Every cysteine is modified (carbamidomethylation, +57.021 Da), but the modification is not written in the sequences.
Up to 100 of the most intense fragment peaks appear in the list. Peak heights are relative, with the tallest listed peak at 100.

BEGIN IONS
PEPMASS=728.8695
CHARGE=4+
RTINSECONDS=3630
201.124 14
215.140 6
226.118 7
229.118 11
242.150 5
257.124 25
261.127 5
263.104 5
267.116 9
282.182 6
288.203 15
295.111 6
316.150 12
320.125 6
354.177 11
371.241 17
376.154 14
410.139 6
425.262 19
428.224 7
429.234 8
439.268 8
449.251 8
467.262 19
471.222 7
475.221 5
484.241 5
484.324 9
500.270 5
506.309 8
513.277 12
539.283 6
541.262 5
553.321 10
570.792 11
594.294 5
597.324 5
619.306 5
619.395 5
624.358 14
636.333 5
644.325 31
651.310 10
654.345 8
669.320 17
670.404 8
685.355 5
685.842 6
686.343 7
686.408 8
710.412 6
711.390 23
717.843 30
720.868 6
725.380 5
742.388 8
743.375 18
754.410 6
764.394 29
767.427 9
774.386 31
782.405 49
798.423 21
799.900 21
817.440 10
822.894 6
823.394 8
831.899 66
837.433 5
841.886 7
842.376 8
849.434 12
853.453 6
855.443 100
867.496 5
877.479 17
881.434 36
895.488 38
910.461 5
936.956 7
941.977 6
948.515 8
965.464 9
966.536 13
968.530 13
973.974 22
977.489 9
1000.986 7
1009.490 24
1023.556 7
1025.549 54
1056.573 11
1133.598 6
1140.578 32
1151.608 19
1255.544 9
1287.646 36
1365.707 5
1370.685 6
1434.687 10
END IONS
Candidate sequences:
1) GAGPALSDLIAGQVDLM(+15.99)FDGLGSSAQHIR (0.99)
Molecular formula: C125H202N36O42S
Theoretical neutral mass: 2911.4498 Da
Cleavages seen: 22 of 28
From protein: Probable extra-cytoplasmic solute receptor (H16_A2980, Q0K7G5)
Species: Cupriavidus necator
Measured neutral mass: 2911.449 Da
Peak assignments: LS internal (201.124), AGP internal (226.118), DL internal (229.118), IAG internal (242.150), AGQ internal (257.124), LM(+15.99) internal (261.127), FD internal (263.104), M(+15.99)F-CO internal (267.116), PAL internal (282.182), y2 (288.203), M(+15.99)F internal (295.111), LSD internal (316.150), FDG internal (320.125), b5 (354.177), DLM(+15.99) internal (376.154), M(+15.99)FD internal (410.139), y3 (425.262), y8++ (428.224), LSDL internal (429.234), a6 (439.268), b6-H2O (449.251), b6 (467.262), VDLM(+15.99) internal (475.221), PALSD internal (484.241), y10++ (513.277), y4 (553.321), y11++ (570.792), PALSDL internal (597.324), y5 (624.358), y12++ (644.325), b8-H2O (651.310), b8 (669.320), y13-CH4SO++ (685.842), y13-CH4SO++ M+1 (686.343), y6 (711.390), y13++ (717.843), y14-CH4SO++ (742.388), a9 (754.410), b9-H2O (764.394), y14++ (774.386), b9 (782.405), y7 (798.423), y15-CH4SO++ (799.900), y15-H2O++ (822.894), y15-H2O++ M+1 (823.394), y15++ (831.899), y8-H2O (837.433), y16-CH4SO++ (849.434), y8 (855.443), a10 (867.496), b10-H2O (877.479), y16++ (881.434), b10 (895.488), y17-NH3++ (936.956), y18-CH4SO++ (941.977), b11-H2O (948.515), y18-NH3++ (965.464), y9 (968.530), y18++ (973.974), y19-CH4SO++ (977.489), y19-NH3++ (1000.986), y19++ (1009.490), b12 (1023.556), y10 (1025.549), b13-H2O (1133.598), y11 (1140.578), b13 (1151.608), y12 (1287.646), b15 (1365.707), y13-CH4SO (1370.685), y13 (1434.687)

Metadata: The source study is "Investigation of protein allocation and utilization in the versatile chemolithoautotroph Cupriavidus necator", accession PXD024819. The analysed material came from Cupriavidus necator H16. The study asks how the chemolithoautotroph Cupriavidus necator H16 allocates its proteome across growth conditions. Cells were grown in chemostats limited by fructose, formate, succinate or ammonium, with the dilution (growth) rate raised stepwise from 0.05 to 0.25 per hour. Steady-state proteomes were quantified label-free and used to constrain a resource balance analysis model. The sample: strain: H16 (DSM 428); genome: GCA_000009285.2; material: whole cells; setting: chemostat steady state; medium: minimal medium, ammonium limitation (fructose carbon source); dilution rate: 0.25 per hour. The sample was digested using trypsin. These are HCD spectra acquired on Q Exactive HF.